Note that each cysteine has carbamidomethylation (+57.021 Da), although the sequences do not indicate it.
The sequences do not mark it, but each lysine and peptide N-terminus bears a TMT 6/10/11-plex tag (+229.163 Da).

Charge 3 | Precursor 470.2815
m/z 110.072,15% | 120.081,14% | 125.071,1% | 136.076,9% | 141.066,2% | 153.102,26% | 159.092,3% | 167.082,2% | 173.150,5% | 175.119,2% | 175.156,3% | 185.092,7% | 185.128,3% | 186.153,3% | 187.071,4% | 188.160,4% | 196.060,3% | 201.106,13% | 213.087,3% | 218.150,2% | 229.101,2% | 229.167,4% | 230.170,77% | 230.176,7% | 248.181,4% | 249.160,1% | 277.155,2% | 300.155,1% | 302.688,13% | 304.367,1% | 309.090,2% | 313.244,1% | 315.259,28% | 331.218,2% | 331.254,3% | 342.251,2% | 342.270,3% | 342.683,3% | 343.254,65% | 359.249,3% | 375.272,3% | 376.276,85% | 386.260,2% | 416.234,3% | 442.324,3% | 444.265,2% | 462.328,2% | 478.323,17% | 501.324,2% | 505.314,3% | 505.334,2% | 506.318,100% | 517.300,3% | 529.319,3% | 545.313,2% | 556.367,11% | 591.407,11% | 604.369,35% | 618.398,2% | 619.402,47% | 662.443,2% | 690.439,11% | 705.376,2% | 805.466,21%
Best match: LYLADPMK
Confidence: near certain, 98%
Other possibilities: none
Calculated monoisotopic mass: 1407.8202 Da
Cleavages seen: 6 of 7
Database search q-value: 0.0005
Protein match: Signal recognition particle 9 kDa protein (SRP9, P49458)
Precursor neutral mass: 1407.823 Da
Residues whose order the peaks leave open: P6-M7
Assignments: Imm-Y = 136.076 | internal DP-CO = 185.092 | internal LA = 185.128 | internal AD = 187.071 | internal PM-CO = 201.106 | internal DP = 213.087 | internal PM = 229.101 | intact tag = 230.170 | internal YL-CO = 249.160 | internal YL = 277.155 | internal LAD = 300.155 | y3++ = 302.688 | a1 = 315.259 | b1 = 343.254 | y1-NH3 = 359.249 | y1 = 376.276 | a2 = 478.323 | b2 = 506.318 | a3 = 591.407 | y3 = 604.369 | b3 = 619.402 | a4 = 662.443 | b4 = 690.439 | b5 = 805.466

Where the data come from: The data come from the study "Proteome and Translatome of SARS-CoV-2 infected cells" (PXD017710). The sample was taken from Homo sapiens. Sample details: run type: fraction series; material: cells; fraction: 6. Proteolysis was carried out with trypsin. The spectra come from Q Exactive HF, and fragmentation was by HCD.